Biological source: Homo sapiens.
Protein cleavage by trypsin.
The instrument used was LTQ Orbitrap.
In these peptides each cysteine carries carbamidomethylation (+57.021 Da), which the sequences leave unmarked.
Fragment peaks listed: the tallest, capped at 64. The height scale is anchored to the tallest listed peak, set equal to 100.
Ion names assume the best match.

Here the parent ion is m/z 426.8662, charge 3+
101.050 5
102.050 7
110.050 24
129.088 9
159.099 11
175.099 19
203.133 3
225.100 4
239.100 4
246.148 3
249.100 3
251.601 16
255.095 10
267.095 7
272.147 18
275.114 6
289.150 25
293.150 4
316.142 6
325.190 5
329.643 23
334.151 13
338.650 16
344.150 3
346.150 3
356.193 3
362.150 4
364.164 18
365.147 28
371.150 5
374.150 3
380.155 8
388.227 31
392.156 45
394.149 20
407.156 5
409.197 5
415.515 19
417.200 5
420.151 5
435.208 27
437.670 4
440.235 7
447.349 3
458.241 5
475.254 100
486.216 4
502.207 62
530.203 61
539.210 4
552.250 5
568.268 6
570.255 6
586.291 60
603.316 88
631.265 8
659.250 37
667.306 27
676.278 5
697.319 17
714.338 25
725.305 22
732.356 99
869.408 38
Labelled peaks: y3 at 388.227, y4 at 475.254, y5 at 603.316, y6 at 732.356, y7 at 869.408, y7²⁺ at 435.208, b6 at 676.278, b6²⁺ at 338.650, y4-NH3 at 458.241, y5-NH3 at 586.291, y6-H2O at 714.338, b5-NH3 at 530.203, b6-NH3 at 659.250, b6-H2O²⁺ at 329.643, b7-NH3²⁺ at 394.149, b8-NH3²⁺ at 437.670
Sequences that fit:
  QGSHHEQSVNR, probability 98%
Formula: C50H79N21O19
Theoretical neutral mass: 1277.5861 Da
Cleavages seen: 5 of 10
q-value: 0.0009
Source protein: Filaggrin (FLG, P20930)
Neutral mass: 1277.577 Da